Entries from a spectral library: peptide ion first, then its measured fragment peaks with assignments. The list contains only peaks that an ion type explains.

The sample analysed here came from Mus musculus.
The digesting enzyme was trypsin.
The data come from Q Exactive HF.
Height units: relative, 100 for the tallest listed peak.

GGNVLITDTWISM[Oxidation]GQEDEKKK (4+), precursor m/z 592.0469
101.071 <30> = imm(Q)
102.055 <13> = imm(E)
115.050 <17> = b2
129.102 <99> = y1-H2O
130.086 <26> = y1-NH3
147.112 <51> = y1
159.091 <100> = imm(W)
229.092 <67> = b3
275.206 <19> = y2
300.165 <49> = a4
318.127 <16> = internal TDT
328.160 <35> = b4
403.301 <11> = y3
413.251 <11> = a5
424.218 <24> = b5-NH3
441.244 <24> = b5
532.342 <12> = y4
537.300 <12> = b6-NH3
554.764 <15> = y9^2
566.282 <28> = y10-CH4SO^2
598.281 <75> = y10^2
622.825 <21> = y11-CH4SO^2
654.824 <65> = y11^2
747.862 <24> = y12^2
776.410 <14> = y6
798.387 <14> = y13^2
855.896 <13> = y14^2
874.422 <15> = y15-CH4SO^2
897.414 <11> = y15-H2O^2
906.427 <32> = y15^2
961.491 <30> = y8
1131.559 <17> = y10-CH4SO
1195.560 <24> = y10
Chance of being right: 0.99

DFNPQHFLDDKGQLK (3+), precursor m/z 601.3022
101.071 <9> = imm(Q)
110.071 <13> = imm(H)
120.081 <100> = imm(F)
129.102 <37> = y1-H2O
130.086 <8> = y1-NH3
147.112 <19> = y1
235.107 <49> = a2
260.197 <7> = y2
263.102 <7> = b2
445.279 <5> = y4
573.366 <4> = y5
713.373 <12> = y12^2
770.390 <5> = y13^2
803.427 <8> = y7
916.498 <8> = y8
1063.571 <5> = y9
1200.623 <5> = y10
1201.628 <5> = y10 isotope
Chance of being right: 0.99

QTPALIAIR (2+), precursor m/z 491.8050
101.071 <11> = a1
112.087 <3> = imm(R-NH3)
158.093 <5> = y1-NH3
175.118 <37> = y1
202.118 <12> = a2
212.102 <20> = b2-H2O
213.085 <7> = b2-NH3
230.112 <10> = b2
271.177 <4> = y2-NH3
282.180 <11> = internal PAL
288.202 <9> = y2
310.138 <10> = b3-NH3
359.238 <17> = y3
377.252 <13> = y7^2
381.172 <8> = b4-NH3
466.302 <6> = internal PALIA
472.321 <27> = y4
482.800 <4> = precursor-H2O^2
585.406 <28> = y5
656.441 <25> = y6
753.495 <100> = y7
Chance of being right: 0.99

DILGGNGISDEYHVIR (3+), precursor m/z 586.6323
102.055 <3> = imm(E)
110.071 <5> = imm(H)
115.050 <2> = internal GG
136.075 <7> = imm(Y)
143.118 <8> = internal LG-CO
158.092 <1> = y1-NH3
171.112 <8> = internal LG
172.071 <7> = internal GN
175.118 <16> = y1
185.165 <3> = internal VI-CO
201.123 <100> = a2
213.160 <2> = internal VI
228.134 <3> = internal LGG
229.093 <6> = internal GGN
229.117 <31> = b2
240.135 <2> = internal GIS-H2O
258.146 <2> = internal GIS
271.176 <2> = y2-NH3
284.197 <4> = internal ILG
285.157 <2> = internal NGI
286.112 <10> = internal GGNG
288.202 <16> = y2
387.270 <9> = y3
466.236 <2> = y7^2
509.750 <8> = y8^2
524.331 <12> = y4
566.299 <2> = y9^2
594.800 <4> = y10^2
643.316 <2> = y11-NH3^2
680.337 <2> = y12^2
687.391 <9> = y5
699.838 <2> = y13-H2O^2
700.334 <4> = y13-NH3^2
708.843 <6> = y13^2
765.392 <2> = y14^2
816.434 <12> = y6
931.464 <13> = y7
1001.475 <2> = y8-NH3
1018.492 <54> = y8
1131.582 <5> = y9
1188.595 <5> = y10
Chance of being right: 0.99

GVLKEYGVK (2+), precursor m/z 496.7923
102.055 <2> = imm(E)
129.102 <100> = a2
130.086 <20> = y1-NH3
136.075 <7> = imm(Y)
147.112 <28> = y1
157.096 <13> = b2
240.135 <2> = internal KE-H2O
242.185 <5> = a3
246.182 <3> = y2
258.145 <2> = internal KE
270.181 <2> = b3
303.205 <4> = y3
350.135 <2> = internal EYG
353.692 <2> = y6-NH3^2
362.203 <5> = y6^2
418.746 <11> = y7^2
466.266 <13> = y4
468.283 <1> = y8^2
509.312 <2> = b5-H2O
527.320 <3> = b5
577.297 <9> = y5-H2O
595.306 <18> = y5
662.384 <3> = a6
690.377 <5> = b6
705.392 <2> = y6-H2O
723.401 <23> = y6
747.400 <5> = b7
818.482 <2> = y7-H2O
836.484 <21> = y7
846.473 <3> = b8
Chance of being right: 0.99